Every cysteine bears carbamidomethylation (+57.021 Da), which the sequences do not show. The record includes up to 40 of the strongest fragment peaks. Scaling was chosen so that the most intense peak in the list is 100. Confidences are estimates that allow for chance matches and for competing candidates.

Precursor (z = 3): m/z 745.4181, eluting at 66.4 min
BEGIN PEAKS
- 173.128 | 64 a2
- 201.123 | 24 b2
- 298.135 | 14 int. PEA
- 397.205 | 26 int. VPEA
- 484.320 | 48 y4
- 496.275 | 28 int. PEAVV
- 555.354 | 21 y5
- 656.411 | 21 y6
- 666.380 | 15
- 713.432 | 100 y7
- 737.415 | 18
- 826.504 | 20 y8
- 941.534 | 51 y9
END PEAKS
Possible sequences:
- TVPEAVVVAAAGDLDLGTAPVLR (90%)
Modifications: none; Chemical formula: C99H168N26O32; Calculated mass: 2233.2318 Da; Mass error: +0.3 ppm; Protein match: Anti-sigma factor antagonist (RAM_15870, A0A9R0NW19); Protein's organism: Amycolatopsis mediterranei

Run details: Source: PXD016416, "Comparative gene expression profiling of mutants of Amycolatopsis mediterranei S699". The sample was prepared from Amycolatopsis mediterranei S699. The sample: material: cells. The peptides come from proteins digested with trypsin. Instrument used: Q Exactive.